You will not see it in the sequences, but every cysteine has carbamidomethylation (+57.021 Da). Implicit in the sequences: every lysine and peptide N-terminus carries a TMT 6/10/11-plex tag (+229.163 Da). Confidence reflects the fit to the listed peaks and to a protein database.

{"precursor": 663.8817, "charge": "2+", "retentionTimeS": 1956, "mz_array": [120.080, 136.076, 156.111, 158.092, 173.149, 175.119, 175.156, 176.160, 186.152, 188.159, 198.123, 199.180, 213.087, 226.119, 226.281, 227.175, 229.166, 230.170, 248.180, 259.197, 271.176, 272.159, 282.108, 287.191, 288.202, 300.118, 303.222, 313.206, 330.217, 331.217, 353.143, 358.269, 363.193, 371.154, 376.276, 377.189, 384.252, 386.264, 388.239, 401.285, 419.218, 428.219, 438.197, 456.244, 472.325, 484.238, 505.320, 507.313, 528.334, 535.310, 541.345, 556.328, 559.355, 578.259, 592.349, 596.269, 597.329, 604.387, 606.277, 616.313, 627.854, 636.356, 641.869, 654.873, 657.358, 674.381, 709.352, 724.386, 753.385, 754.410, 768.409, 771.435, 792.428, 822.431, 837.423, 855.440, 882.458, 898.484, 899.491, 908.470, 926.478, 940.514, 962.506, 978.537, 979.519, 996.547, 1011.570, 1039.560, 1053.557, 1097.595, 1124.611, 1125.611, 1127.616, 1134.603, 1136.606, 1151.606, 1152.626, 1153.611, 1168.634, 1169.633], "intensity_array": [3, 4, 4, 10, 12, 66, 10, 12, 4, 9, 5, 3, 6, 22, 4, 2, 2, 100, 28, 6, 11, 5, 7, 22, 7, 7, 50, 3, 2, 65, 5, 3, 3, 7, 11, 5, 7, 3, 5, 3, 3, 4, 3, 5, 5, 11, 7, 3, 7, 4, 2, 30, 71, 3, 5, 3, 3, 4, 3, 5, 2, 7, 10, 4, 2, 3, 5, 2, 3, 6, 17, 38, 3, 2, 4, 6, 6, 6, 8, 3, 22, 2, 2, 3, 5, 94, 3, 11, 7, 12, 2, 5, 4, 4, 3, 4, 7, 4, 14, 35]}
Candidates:
* TPQPDSALIR, 99%
Modifications: only the fixed ones; Calculated monoisotopic mass: 1325.7506 Da; Mass error: -1.3 ppm; Cleavages seen: 9 of 9; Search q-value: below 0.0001; Protein match: Protoporphyrinogen oxidase (PPOX, P50336); Residues: 208-217; Residues the ladder does not order: none
Peak assignments: 158.092 is y1-NH3, 175.119 is y1, 198.123 is internal PQ-CO, 199.180 is internal LI-CO, 213.087 is internal PD, 226.119 is internal PQ, 227.175 is internal LI, 230.170 is tag ion, 271.176 is y2-NH3, 272.159 is internal SAL, 282.108 is internal PDS-H2O, 288.202 is y2, 300.118 is internal PDS, 303.222 is a1, 331.217 is b1, 371.154 is internal PDSA, 401.285 is y3, 438.197 is internal PQPD, 472.325 is y4, 484.238 is internal PDSAL, 528.334 is a3, 541.345 is y5-H2O, 556.328 is b3, 559.355 is y5, 596.269 is internal PQPDSA, 636.356 is b4-NH3, 654.873 is precursor-H2O++, 657.358 is y6-NH3, 674.381 is y6, 754.410 is y7-NH3, 768.409 is b5, 771.435 is y7, 837.423 is b6-H2O, 855.440 is b6, 882.458 is y8-NH3, 898.484 is a7, 899.491 is y8, 908.470 is b7-H2O, 926.478 is b7, 978.537 is y9-H2O, 979.519 is y9-NH3, 996.547 is y9, 1011.570 is a8, 1039.560 is b8

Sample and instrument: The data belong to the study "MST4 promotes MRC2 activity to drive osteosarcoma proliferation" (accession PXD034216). This one is from Homo sapiens. The sample: strain: SaOS-2; material: osteosarcoma cells; tmt mix: MST4 overexpression and empty vector control, three replicates each. The peptides result from digestion with trypsin. Instrument and fragmentation method: Orbitrap Fusion, HCD.